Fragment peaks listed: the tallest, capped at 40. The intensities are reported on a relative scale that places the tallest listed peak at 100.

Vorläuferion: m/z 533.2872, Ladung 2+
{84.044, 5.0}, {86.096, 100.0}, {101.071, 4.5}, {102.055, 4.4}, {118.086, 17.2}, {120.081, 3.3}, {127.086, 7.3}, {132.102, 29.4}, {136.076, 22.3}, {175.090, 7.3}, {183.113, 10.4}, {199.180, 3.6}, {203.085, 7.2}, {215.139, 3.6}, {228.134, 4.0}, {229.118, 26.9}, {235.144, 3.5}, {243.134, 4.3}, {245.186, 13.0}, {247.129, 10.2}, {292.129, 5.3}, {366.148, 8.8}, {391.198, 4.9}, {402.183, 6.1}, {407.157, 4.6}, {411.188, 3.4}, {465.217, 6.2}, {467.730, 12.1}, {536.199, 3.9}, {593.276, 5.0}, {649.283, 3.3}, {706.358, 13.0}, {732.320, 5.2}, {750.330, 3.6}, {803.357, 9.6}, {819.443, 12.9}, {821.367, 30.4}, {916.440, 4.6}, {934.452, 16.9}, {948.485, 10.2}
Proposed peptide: AMYVQLIEV, near certain, 99%
Mods: none
Molecular formula: C49H80N10O14S
Theoretical neutral mass: 1064.5576 Da
Precursor mass error: +2.1 ppm
Bond coverage: 7 of 8
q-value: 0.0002
From protein: Kelch-like protein 15 (KLHL15, Q96M94)
Protein positions: 108-116
Order taken from the database: A1-M2
Annotated peaks: 84.04 (immonium E-H2O) | 86.10 (immonium L/I) | 101.07 (immonium Q) | 102.06 (immonium E) | 118.09 (y1+) | 136.08 (immonium Y) | 175.09 (a2+) | 203.09 (b2+) | 215.14 (internal IE-CO) | 228.13 (internal VQ) | 229.12 (y2-H2O+) | 243.13 (internal IE) | 247.13 (y2+) | 366.15 (b3+) | 391.20 (internal YVQ) | 465.22 (b4+) | 593.28 (b5+) | 706.36 (b6+) | 819.44 (b7+) | 948.49 (b8+)
Probable co-eluting peptide: YQDELTALL, 2+, precursor 533.28. Ions: 132.10 (y1+) | 245.19 (y2+) | 292.13 (b2+) | 407.16 (b3+) | 536.20 (b4+) | 649.28 (b5+) | 750.33 (b6+) | 821.37 (b7+) | 934.45 (b8+)

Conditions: The sample was prepared from Homo sapiens. HLA-I complexes from SK-N-MC/HLA-A*02:01 cells were immunoprecipitated (bb7.2 then w6/32) and acid-eluted. Peptides were fractionated on monolithic C18 RP-HPLC into pools, then analysed label-free on an Orbitrap Fusion. Sample details: run type: fraction series; strain: SK-N-MC expressing HLA-A*02:01; material: cells; health: Ewing sarcoma; treatment: interferon gamma; dose: 100 IU/mL; time: 24 h; extract: HLA class I peptides (bb7.2 immunoprecipitation); fraction: 1. Was there a digestion step? No, the peptides were measured without protease treatment. The mass spectrometer used was Orbitrap Fusion, with HCD as the fragmentation method.